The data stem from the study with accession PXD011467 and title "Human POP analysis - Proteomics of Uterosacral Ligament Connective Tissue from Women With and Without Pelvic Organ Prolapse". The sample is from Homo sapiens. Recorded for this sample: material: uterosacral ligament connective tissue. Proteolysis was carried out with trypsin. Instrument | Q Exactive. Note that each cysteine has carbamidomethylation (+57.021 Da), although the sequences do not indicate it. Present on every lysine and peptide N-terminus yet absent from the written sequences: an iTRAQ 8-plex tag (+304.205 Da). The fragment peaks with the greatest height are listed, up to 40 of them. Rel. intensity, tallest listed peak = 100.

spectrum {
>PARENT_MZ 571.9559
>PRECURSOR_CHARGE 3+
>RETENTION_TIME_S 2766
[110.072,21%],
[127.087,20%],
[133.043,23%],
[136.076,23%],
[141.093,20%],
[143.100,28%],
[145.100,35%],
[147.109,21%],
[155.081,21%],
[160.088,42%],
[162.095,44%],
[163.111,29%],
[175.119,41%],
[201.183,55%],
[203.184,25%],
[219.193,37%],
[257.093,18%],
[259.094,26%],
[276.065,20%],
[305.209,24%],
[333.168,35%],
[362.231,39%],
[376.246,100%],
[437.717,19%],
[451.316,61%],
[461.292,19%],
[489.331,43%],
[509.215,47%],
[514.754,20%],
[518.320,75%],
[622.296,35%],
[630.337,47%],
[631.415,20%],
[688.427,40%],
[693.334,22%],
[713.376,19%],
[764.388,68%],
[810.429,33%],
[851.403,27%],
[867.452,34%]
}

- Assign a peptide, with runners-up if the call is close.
  1) ALCDVGTAISCSR (near certain, 99%)

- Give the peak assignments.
    133.04 imm C(cam)
  175.12 y1
  376.25 b1
  489.33 b2
  509.22 y4
  622.30 y5
  693.33 y6
  764.39 b4
  851.40 y8